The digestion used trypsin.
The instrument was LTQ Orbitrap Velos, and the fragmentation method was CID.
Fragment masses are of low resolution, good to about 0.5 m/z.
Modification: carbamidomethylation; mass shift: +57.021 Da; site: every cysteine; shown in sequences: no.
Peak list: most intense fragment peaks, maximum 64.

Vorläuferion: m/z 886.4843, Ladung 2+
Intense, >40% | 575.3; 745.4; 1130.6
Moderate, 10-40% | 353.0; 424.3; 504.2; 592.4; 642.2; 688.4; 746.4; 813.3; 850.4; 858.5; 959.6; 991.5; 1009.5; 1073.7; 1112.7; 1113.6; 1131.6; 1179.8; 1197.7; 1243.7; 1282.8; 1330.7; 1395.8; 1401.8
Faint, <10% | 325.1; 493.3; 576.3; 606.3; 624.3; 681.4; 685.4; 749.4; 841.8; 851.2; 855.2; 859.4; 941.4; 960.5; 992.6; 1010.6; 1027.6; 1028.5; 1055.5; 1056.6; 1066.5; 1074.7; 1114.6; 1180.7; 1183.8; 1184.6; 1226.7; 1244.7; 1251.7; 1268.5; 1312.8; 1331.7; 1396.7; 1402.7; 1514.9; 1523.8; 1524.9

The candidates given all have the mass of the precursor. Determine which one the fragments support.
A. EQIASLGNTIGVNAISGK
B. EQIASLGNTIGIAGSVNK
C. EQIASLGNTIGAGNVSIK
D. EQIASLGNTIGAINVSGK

Which one? B, EQIASLGNTIGIAGSVNK. Matches (b and y ions) = 14 for A, 17 for B, 13 for C and 15 for D.

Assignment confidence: confident
Assigned peaks:
504.2  y(5)
575.3  y(6)
688.4  y(7)
745.4  y(8)
858.5  y(9)
959.6  y(10)
1073.7  y(11)
1130.6  y(12)
1243.7  y(13)
1330.7  y(14)
1401.8  y(15)
1514.9  y(16)
642.2  b(6)
813.3  b(8)
1027.6  b(10)
1197.7  b(12)
941.4  y(10)-H2O
1055.5  y(11)-H2O
1112.7  y(12)-H2O
1113.6  y(12)-NH3
1226.7  y(13)-NH3
1312.8  y(14)-H2O
353.0  b(3)-H2O
424.3  b(4)-H2O
624.3  b(6)-H2O
681.4  b(7)-H2O
1009.5  b(10)-H2O
1066.5  b(11)-H2O
1251.7  b(13)-NH3
576.3  y(6) isotope
746.4  y(8) isotope
859.4  y(9) isotope
960.5  y(10) isotope
1010.6  b(10)-H2O isotope
1028.5  b(10) isotope
1074.7  y(11) isotope
1114.6  y(12)-NH3 isotope
1131.6  y(12) isotope
1244.7  y(13) isotope
1331.7  y(14) isotope
1402.7  y(15) isotope